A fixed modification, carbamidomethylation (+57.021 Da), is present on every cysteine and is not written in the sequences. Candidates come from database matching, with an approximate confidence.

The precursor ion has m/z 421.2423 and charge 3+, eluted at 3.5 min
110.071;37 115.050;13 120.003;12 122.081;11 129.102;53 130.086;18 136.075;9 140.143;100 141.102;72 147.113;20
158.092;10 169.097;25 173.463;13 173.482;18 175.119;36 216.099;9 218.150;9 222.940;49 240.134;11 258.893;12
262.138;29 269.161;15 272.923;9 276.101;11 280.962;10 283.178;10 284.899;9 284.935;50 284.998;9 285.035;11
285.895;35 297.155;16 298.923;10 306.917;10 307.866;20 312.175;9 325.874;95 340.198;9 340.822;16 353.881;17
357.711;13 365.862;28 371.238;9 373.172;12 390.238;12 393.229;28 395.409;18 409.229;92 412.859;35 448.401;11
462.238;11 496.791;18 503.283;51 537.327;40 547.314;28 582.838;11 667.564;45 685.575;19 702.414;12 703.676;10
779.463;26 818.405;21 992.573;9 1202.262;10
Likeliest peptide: PATGGVK(gg)KPHR
Reliability: confident
Next best: none
Mods: a diglycine remnant of ubiquitin on K7; Chemical formula: C54H92N20O15; Mass error: -0.0 ppm; Explained intensity: 29%; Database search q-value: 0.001; Stretches of unproven order: G4-V6
Assignments:
110.071;37[imm. H] 115.050;13[unassigned] 120.003;12[unassigned] 122.081;11[unassigned] 129.102;53[unassigned] 130.086;18[unassigned] 136.075;9[unassigned] 140.143;100[unassigned] 141.102;72[a2] 147.113;20[unassigned]
158.092;10[y1-NH3] 169.097;25[b2] 173.463;13[unassigned] 173.482;18[unassigned] 175.119;36[y1] 216.099;9[internal TGG] 218.150;9[unassigned] 222.940;49[unassigned] 240.134;11[unassigned] 258.893;12[unassigned]
262.138;29[unassigned] 269.161;15[unassigned] 272.923;9[unassigned] 276.101;11[unassigned] 280.962;10[unassigned] 283.178;10[unassigned] 284.899;9[unassigned] 284.935;50[unassigned] 284.998;9[unassigned] 285.035;11[unassigned]
285.895;35[unassigned] 297.155;16[unassigned] 298.923;10[unassigned] 306.917;10[unassigned] 307.866;20[unassigned] 312.175;9[y2] 325.874;95[unassigned] 340.198;9[unassigned] 340.822;16[unassigned] 353.881;17[unassigned]
357.711;13[unassigned] 365.862;28[unassigned] 371.238;9[unassigned] 373.172;12[unassigned] 390.238;12[y5²⁺] 393.229;28[unassigned] 395.409;18[unassigned] 409.229;92[y3] 412.859;35[unassigned] 448.401;11[unassigned]
462.238;11[unassigned] 496.791;18[y8²⁺] 503.283;51[unassigned] 537.327;40[y4] 547.314;28[y9²⁺] 582.838;11[y10²⁺] 667.564;45[unassigned] 685.575;19[unassigned] 702.414;12[unassigned] 703.676;10[unassigned]
779.463;26[y5] 818.405;21[unassigned] 992.573;9[y8] 1202.262;10[unassigned]

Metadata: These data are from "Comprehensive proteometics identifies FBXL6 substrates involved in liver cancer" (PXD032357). Sample from Mus musculus. Recorded for this sample: material: liver tissue; health: tumour-adjacent tissue. Proteins were digested with trypsin. Mass spectrometer: Orbitrap Fusion. Fragmentation method: HCD.